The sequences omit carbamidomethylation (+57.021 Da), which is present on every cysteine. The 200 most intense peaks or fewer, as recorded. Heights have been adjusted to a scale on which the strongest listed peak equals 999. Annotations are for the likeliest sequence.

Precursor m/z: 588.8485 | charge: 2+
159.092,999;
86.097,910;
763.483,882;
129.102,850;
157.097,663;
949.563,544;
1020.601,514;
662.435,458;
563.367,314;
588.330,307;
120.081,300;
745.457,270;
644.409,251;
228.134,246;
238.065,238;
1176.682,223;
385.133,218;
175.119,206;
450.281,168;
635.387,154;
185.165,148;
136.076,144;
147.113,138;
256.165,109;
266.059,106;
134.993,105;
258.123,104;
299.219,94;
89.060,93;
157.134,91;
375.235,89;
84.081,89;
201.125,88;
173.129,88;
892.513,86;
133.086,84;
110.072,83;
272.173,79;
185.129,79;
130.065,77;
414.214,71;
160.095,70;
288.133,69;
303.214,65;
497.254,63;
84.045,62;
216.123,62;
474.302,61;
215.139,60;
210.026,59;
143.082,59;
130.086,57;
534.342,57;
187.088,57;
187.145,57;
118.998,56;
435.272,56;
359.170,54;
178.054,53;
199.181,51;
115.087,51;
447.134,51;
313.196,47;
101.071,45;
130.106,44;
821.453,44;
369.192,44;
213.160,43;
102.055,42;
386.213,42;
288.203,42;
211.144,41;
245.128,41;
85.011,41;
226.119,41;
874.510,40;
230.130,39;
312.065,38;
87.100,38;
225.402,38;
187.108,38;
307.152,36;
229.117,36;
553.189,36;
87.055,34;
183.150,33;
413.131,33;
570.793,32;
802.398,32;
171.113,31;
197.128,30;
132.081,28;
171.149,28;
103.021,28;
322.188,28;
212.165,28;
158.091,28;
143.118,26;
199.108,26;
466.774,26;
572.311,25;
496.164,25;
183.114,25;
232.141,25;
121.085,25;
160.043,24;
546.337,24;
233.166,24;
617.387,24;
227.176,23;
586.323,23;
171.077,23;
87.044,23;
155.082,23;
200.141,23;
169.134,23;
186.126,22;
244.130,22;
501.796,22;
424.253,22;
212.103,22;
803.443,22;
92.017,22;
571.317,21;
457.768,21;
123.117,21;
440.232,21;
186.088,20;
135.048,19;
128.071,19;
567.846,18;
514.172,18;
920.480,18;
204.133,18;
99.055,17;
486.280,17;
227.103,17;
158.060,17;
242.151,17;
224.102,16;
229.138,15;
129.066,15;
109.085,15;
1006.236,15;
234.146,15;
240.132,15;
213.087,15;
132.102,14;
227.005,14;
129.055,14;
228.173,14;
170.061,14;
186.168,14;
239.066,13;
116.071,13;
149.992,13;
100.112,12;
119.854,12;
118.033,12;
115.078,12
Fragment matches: 147.113 -> y1+, 303.214 -> y2+, 450.281 -> y3+, 563.367 -> y4+, 662.435 -> y5+, 763.483 -> y6+, 949.563 -> y7+, 1020.601 -> y8+, 157.097 -> b1+, 228.134 -> b2+, 414.214 -> b3+, 130.086 -> y1-NH3+, 546.337 -> y4-NH3+, 466.774 -> y7-NH3++, 501.796 -> y8-H2O++, 497.254 -> b4-H2O+, 129.102 -> a1+, 200.141 -> a2+, 1176.682 -> precursor+, 173.129 -> internal TV-CO, 183.114 -> internal TV-H2O, 185.165 -> internal VL-CO, 201.125 -> internal TV, 213.160 -> internal VL, 230.130 -> internal AW-CO, 258.123 -> internal AW, 288.133 -> internal WT, 359.170 -> internal AWT, 84.081 -> immonium K-NH3, 86.097 -> immonium L/I, 120.081 -> immonium F, 159.092 -> immonium W, 87.100 -> immonium L/I M+1, 121.085 -> immonium F M+1, 130.106 -> a1+ M+1, 160.095 -> immonium W M+1, 186.168 -> internal VL-CO M+1, 229.138 -> b2+ M+1
Best hit: (carb)-IAWTVLFRK
Confidence in the match: 85%
Elemental formula: C57H89N15O12 | Calculated mass: 1175.6815 Da | Cleavages seen: 8 of 8 | Residues the ladder does not order: none

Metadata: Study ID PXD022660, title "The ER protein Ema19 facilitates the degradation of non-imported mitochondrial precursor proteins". Organisms in this study: Chlamydomonas reinhardtii and Saccharomyces cerevisiae. The proteins had been digested by trypsin. Instrument: Q Exactive HF. Peaks come from MaxQuant's processed lists, in which most multiply charged fragments are given as 1+.